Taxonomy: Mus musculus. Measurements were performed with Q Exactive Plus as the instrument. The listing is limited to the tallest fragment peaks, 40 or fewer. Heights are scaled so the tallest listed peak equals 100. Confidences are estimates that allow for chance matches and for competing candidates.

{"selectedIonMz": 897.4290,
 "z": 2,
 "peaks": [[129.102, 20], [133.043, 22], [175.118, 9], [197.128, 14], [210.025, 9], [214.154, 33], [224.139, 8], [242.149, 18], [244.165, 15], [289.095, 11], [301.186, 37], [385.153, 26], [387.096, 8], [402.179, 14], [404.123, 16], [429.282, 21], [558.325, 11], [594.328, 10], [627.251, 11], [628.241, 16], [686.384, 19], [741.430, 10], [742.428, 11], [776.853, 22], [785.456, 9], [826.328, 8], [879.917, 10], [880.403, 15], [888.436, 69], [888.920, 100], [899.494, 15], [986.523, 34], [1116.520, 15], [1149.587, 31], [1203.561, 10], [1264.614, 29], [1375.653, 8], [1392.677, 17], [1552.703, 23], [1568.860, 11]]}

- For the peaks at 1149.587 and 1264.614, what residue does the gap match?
  A gap of 115.027 fits aspartate (D), residue mass 115.027.

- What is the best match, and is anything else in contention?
  QLC(cam)QDYSNVQEKGPK
Probability: 0.99

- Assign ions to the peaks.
  - 888.920: prec-NH3(2+)
- 301.186: y3
- 986.523: y9
- 214.154: a2
- 1149.587: y10
- 1264.614: y11
- 385.153: b3-NH3
- 1552.703: y13
- 776.853: y13(2+)
- 133.043: C(cam) immonium
- 429.282: y4
- 129.102: y1-H2O
- 686.384: y6
- 242.149: b2
- 1392.677: y12
- 628.241: b5-NH3
- 404.123: int. C(cam)QD
- 244.165: y2
- 899.494: y8
- 402.179: b3
- 558.325: y5
- 289.095: int. C(cam)Q
- 627.251: b5-H2O
- 785.456: y7
- 1375.653: y12-NH3
- 224.139: b2-H2O

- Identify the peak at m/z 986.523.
  The peak at m/z 986.523 comes from y9, that is, the last 9 residues (SNVQEKGPK), charge 1+.

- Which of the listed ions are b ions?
  b2 and b3.

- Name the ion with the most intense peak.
  m/z 888.920, ion prec-NH3(2+), the whole peptide after loss of ammonia.